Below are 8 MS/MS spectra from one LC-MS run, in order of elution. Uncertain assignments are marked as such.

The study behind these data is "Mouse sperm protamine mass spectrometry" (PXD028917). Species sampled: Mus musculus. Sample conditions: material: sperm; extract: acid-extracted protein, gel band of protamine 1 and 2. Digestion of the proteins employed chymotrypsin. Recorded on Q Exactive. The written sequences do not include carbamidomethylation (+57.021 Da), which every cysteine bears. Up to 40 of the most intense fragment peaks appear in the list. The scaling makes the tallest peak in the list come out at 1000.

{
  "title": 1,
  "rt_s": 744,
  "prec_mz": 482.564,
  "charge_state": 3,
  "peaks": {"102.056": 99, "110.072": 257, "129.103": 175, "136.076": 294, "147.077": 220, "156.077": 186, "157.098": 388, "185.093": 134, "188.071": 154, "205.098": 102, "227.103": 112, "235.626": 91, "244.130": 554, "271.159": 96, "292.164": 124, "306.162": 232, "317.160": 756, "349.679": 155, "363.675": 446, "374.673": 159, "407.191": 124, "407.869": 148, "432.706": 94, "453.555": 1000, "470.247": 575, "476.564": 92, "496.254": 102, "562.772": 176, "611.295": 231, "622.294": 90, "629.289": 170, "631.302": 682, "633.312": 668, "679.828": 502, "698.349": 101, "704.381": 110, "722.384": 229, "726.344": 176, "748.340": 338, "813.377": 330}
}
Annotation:
- y1, 156.077
- y4, 470.247
- y5, 633.312
- y5^2+, 317.160
- y6, 748.340
- y6^2+, 374.673
- y10^2+, 631.302
- y11^2+, 679.828
- y11^3+, 453.555
- b2, 185.093
- b6, 698.349
- b6^2+, 349.679
- b7, 813.377
- b7^2+, 407.191
- y10-H2O^2+, 622.294
- a2, 157.098
- precursor-H2O^3+, 476.564
- PE internal, 227.103
- PERVED internal, 726.344
- imm(E), 102.056
- imm(H), 110.072
- imm(Y), 136.076
Plausible peptides:
#1 SPERVEDYGRTH | 99%
PTMs: none
Chemical formula: C60H92N20O22
Bonds covered: 6 of 11
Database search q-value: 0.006
Peptide ends: one end was not made by the enzyme

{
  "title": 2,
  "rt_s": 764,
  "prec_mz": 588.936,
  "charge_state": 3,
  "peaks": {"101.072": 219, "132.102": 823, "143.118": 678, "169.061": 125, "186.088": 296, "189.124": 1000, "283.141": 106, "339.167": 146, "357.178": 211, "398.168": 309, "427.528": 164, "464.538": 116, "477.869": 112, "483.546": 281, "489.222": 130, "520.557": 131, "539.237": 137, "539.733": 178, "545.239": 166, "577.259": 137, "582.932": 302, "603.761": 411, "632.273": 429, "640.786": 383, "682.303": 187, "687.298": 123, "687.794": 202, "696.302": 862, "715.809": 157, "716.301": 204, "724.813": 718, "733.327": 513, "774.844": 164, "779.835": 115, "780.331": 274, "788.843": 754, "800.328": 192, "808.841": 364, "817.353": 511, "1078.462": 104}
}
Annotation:
- y1, 132.102
- y2, 189.124
- b3, 283.141
- b4, 398.168
- b9, 1078.462
- b9^2+, 539.733
- b10^2+, 603.761
- b11^2+, 632.273
- b12^2+, 696.302
- b13^2+, 724.813
- b14^2+, 788.843
- b15^2+, 817.353
- y4-NH3, 357.178
- y13-NH3^2+, 733.327
- b12-H2O^2+, 687.298
- b12-NH3^2+, 687.794
- b13-H2O^2+, 715.809
- b13-NH3^2+, 716.301
- b14-H2O^2+, 779.835
- b14-NH3^2+, 780.331
- b15-NH3^2+, 808.841
- precursor-H2O^3+, 582.932
- GQ internal, 186.088
- imm(Q), 101.072
Plausible peptides:
#1 PGQDHEREEQGQGQGL | 99%
PTMs: none
Chemical formula: C70H109N25O29
Bonds covered: 9 of 15
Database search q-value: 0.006
Peptide ends: one end was not made by the enzyme

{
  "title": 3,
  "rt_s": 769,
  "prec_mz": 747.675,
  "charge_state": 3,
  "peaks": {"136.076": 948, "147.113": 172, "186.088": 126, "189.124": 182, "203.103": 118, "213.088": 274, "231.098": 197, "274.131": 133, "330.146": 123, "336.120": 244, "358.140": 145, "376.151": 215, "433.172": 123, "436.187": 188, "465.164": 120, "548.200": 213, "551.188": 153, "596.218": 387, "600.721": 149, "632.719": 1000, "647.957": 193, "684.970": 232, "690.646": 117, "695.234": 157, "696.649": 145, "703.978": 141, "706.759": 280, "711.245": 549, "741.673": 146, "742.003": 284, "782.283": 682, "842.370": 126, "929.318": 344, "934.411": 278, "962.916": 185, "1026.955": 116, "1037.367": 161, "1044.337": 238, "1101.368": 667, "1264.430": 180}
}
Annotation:
- y2, 189.124
- b17^2+, 934.411
- b18^2+, 962.916
- b19^2+, 1026.955
- b3-H2O, 274.131
- precursor-H2O^3+, 741.673
- precursor-NH3^3+, 742.003
Plausible peptides:
#1 GPHQGPGQDHEREEQGQGQGL | 60%

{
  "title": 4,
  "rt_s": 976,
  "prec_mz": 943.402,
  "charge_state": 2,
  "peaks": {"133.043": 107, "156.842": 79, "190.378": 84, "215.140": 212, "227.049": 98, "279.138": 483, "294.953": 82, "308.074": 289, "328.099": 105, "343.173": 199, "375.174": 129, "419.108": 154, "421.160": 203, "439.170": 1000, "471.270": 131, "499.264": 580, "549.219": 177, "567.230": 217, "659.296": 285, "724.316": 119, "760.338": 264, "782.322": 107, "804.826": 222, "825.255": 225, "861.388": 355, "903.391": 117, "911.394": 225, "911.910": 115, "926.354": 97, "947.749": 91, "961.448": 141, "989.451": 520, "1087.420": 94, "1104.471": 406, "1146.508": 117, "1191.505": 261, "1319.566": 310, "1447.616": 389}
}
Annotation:
- y2, 279.138
- y3, 439.170
- y4, 567.230
- y6, 782.322
- b3, 343.173
- b5, 499.264
- b6, 659.296
- b7, 760.338
- b8, 861.388
- b9, 989.451
- b10, 1104.471
- b11, 1191.505
- b12, 1319.566
- b13, 1447.616
- b13^2+, 724.316
- y2-CH4SO, 215.140
- y3-H2O, 421.160
- y4-H2O, 549.219
- a5, 471.270
- a9, 961.448
- precursor-CH4SO^2+, 911.394
- CM(+15.99) internal, 308.074
- imm(C(cam)), 133.043
Plausible peptides:
#1 RGEGVCTTQN(+0.98)SQQCM(+15.99)L | 99%
PTMs: deamidation on N10 and oxidation on M15
Chemical formula: C71H120N24O30S3
Bonds covered: 11 of 15

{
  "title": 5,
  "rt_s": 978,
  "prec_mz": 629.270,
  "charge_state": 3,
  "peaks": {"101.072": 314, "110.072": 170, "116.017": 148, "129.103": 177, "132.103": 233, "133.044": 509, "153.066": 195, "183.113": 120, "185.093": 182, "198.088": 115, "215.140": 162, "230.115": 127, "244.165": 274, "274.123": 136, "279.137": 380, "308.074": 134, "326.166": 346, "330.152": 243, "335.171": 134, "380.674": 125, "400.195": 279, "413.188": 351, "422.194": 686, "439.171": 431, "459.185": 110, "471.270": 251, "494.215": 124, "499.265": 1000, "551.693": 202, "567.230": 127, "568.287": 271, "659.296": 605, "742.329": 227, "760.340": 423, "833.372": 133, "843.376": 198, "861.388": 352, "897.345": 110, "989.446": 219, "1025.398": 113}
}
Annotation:
- y1, 132.103
- y2, 279.137
- y3, 439.171
- y4, 567.230
- y7, 897.345
- y8, 1025.398
- b4, 400.195
- b5, 499.265
- b6, 659.296
- b6^2+, 330.152
- b7, 760.340
- b7^2+, 380.674
- b8, 861.388
- b9, 989.446
- y2-CH4SO, 215.140
- b7-H2O, 742.329
- b8-H2O, 843.376
- b8-H2O^2+, 422.194
- a5, 471.270
- TQ internal, 230.115
- CM(+15.99) internal, 308.074
- QN(+0.98)SQ internal, 459.185
- imm(Q), 101.072
- imm(C(cam)), 133.044
Plausible peptides:
#1 RGEGVCTTQN(+0.98)SQQCM(+15.99)L | 70%
#2 RGEGVCTTQNSQ(+0.98)QCM(+15.99)L | 20%

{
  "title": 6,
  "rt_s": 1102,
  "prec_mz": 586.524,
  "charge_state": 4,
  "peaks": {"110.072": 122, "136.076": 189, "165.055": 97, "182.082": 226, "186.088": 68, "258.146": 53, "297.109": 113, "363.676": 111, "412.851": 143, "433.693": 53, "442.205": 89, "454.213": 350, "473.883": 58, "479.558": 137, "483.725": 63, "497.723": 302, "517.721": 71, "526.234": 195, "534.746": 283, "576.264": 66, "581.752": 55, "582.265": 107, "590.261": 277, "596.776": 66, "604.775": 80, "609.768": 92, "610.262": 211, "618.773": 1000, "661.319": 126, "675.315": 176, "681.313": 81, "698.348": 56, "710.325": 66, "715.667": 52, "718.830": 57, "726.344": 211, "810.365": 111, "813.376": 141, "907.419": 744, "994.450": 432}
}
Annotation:
- y1, 182.082
- y2, 297.109
- y6, 810.365
- y7, 907.419
- y7^2+, 454.213
- b7^2+, 433.693
- b8^2+, 497.723
- b9^2+, 526.234
- b10^2+, 590.261
- b11^2+, 618.773
- b11^3+, 412.851
- b12^2+, 675.315
- b13^2+, 718.830
- b13^3+, 479.558
- b9-NH3^2+, 517.721
- b10-NH3^2+, 581.752
- b11-H2O^2+, 609.768
- b11-NH3^2+, 610.262
- b13-NH3^2+, 710.325
- precursor-NH3^4+, 582.265
- QG internal, 186.088
- GLS internal, 258.146
- PERVED internal, 726.344
- imm(H), 110.072
- imm(Y), 136.076
Plausible peptides:
#1 HEREEQGQGQGLSPERVEDY | 99%
PTMs: none
Chemical formula: C96H147N31O38
Bonds covered: 10 of 19
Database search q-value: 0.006
Peptide ends: one end was not made by the enzyme

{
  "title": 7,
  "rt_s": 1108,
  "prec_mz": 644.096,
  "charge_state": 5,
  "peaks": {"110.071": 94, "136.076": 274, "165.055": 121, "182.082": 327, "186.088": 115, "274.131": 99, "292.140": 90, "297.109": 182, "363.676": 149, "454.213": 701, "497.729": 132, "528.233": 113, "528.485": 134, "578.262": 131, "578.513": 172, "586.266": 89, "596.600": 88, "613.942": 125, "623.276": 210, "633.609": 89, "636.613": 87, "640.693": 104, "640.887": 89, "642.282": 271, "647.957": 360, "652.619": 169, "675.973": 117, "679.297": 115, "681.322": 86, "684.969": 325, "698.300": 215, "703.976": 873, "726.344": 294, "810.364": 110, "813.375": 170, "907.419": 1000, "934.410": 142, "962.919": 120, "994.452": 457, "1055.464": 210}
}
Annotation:
- y1, 182.082
- y2, 297.109
- y5, 681.322
- y6, 810.364
- y7, 907.419
- y7^2+, 454.213
- y8, 994.452
- y8^2+, 497.729
- b3, 292.140
- b17^2+, 934.410
- b17^3+, 623.276
- b18^2+, 962.919
- b18^3+, 642.282
- b19^3+, 684.969
- b20^2+, 1055.464
- b20^3+, 703.976
- b3-H2O, 274.131
- precursor-NH3^5+, 640.693
- QG internal, 186.088
- PERVED internal, 726.344
- imm(H), 110.071
- imm(Y), 136.076
Plausible peptides:
#1 GPHQGPGQDHEREEQGQGQGLSPERVEDY | 90%
PTMs: none
Chemical formula: C132H198N44O51
Bonds covered: 11 of 28
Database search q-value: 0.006
Peptide ends: one end was not made by the enzyme

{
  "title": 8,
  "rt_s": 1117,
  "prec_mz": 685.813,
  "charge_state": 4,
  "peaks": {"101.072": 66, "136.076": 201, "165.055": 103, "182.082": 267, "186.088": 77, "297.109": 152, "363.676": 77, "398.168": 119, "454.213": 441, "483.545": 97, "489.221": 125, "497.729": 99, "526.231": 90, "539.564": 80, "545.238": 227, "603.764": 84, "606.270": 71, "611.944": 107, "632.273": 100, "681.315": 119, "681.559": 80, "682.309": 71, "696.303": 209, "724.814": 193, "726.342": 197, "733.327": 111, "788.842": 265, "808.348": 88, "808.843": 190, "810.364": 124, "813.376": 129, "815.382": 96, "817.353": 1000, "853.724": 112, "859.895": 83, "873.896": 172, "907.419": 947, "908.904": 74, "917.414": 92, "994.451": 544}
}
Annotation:
- y1, 182.082
- y2, 297.109
- y6, 810.364
- y7, 907.419
- y7^2+, 454.213
- y8, 994.451
- y8^2+, 497.729
- b4, 398.168
- b10^2+, 603.764
- b11^2+, 632.273
- b12^2+, 696.303
- b13^2+, 724.814
- b13^3+, 483.545
- b14^2+, 788.842
- b14^3+, 526.231
- b15^2+, 817.353
- b15^3+, 545.238
- b16^2+, 873.896
- b17^2+, 917.414
- b17^3+, 611.944
- b22^3+, 815.382
- b23^3+, 853.724
- y8-NH3^2+, 489.221
- b15-H2O^2+, 808.348
- b15-NH3^2+, 808.843
- b17-NH3^2+, 908.904
- precursor-NH3^4+, 681.559
- GQ internal, 186.088
- PERVED internal, 726.342
- imm(Q), 101.072
- imm(Y), 136.076
Plausible peptides:
#1 PGQDHEREEQGQGQGLSPERVEDY | 99%
PTMs: none
Chemical formula: C112H170N36O45
Bonds covered: 12 of 23
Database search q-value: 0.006
Peptide ends: one end was not made by the enzyme